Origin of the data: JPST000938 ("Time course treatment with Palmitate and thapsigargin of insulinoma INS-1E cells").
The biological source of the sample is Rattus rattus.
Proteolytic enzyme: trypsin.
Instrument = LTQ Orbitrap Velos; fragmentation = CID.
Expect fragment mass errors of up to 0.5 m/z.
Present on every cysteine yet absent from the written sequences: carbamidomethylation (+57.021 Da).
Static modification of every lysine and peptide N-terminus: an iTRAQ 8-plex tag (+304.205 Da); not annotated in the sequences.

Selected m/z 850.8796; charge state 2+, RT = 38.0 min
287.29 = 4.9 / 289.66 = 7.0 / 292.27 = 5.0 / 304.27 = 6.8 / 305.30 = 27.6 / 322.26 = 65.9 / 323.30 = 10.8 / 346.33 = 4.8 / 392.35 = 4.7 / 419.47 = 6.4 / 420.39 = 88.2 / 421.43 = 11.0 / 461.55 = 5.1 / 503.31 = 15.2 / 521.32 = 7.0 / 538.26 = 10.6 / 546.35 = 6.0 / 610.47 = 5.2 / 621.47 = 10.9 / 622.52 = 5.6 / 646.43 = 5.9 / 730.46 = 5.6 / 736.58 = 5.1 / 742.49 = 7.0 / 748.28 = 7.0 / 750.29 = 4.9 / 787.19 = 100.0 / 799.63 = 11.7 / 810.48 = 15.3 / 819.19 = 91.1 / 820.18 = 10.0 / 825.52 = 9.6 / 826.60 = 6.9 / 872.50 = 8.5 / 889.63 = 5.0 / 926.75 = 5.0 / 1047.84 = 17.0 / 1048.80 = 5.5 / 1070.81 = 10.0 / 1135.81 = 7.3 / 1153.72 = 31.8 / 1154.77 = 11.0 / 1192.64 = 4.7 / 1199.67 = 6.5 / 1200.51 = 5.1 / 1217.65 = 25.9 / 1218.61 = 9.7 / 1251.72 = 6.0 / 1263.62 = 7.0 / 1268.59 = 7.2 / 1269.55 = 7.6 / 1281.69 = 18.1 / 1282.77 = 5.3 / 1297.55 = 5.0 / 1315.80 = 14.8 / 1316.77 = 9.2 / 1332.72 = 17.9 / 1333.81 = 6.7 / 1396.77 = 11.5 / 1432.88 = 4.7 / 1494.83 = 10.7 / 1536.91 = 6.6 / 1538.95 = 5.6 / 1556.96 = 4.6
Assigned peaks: 322.26 (y2), 538.26 (y4), 742.49 (y6), 889.63 (y7), 1047.84 (y9), 1281.69 (y11), 420.39 (b1), 304.27 (y2-H2O), 305.30 (y2-NH3), 521.32 (y4-NH3), 872.50 (y7-NH3), 1263.62 (y11-H2O), 392.35 (a1), 421.43 (b1 13C), 1048.80 (y9 13C), 1282.77 (y11 13C)
Sequences that fit: {"DM(ox)SGTM(ox)GFSEFR": 0.99}
PTMs: oxidation on M2 and oxidation on M6
Monoisotopic mass: 1699.7489 Da
Precursor mass error: -2.5 ppm
Bond coverage: 6 of 11
From protein: Sorcin (Sri, A0ABK0LNI2)
Residues: 125-136
Measured neutral mass: 1699.745 Da
Residues whose order the peaks leave open: M2-S3, G4-T5, G7-F8, S9-E10, F11-R12